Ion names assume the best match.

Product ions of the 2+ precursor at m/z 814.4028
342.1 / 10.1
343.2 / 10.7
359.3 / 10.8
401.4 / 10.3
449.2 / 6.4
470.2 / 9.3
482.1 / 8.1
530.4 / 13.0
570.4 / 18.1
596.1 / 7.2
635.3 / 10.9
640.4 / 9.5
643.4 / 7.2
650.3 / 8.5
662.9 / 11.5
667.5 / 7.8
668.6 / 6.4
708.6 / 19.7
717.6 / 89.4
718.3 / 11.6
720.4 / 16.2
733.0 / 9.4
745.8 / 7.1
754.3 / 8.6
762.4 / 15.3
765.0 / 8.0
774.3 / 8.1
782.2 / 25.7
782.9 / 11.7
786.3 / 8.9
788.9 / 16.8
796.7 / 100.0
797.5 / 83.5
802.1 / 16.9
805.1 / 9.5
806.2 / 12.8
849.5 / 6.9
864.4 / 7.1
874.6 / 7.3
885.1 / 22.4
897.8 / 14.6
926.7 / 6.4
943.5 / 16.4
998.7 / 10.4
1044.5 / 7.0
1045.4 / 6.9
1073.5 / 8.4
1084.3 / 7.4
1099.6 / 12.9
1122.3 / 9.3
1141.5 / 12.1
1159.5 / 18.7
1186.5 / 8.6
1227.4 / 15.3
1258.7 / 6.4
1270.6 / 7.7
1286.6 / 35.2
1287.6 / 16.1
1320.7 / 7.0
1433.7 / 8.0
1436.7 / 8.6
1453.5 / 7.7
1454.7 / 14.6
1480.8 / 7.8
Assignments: 401.4 y3 | 530.4 y4 | 667.5 y5 | 943.5 y7 | 1044.5 y8 | 1286.6 y10 | 1433.7 y11 | 717.6 y11 2+ | 342.1 b3 | 470.2 b4 | 343.2 b6 2+ | 1227.4 b10 | 1453.5 b12 | 650.3 y5-NH3 | 1141.5 y9-NH3 | 1436.7 b12-NH3 | 786.3 a7 or y12 2+ | 797.5 y6-NH3 or b7-NH3 | 1287.6 y10 iso1
Rank 1: GHFQNTEFHELIR
Match probability: 0.99
Not ruled out: none close
Monoisotopic mass: 1626.7903 Da; Precursor mass error: +0.5 ppm; Intensity explained: 39%; Cleavages seen: 9 of 12; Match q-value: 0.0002; Protein: Serine hydrolase RBBP9 (Rbbp9, O88350); Residues: 164-176; Species: Rattus norvegicus; Precursor neutral mass: 1626.791 Da; Residues the ladder does not order: G1-H2, E7-F8

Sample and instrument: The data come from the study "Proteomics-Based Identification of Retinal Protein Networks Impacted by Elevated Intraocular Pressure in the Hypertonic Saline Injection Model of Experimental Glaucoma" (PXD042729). Taxon: Rattus norvegicus. Sample details: strain: Brown Norway; material: retina. Peptides were produced with trypsin as the protease. Note that the instrument was LTQ Orbitrap Velos. Fragment m/z values are accurate only to about 0.5.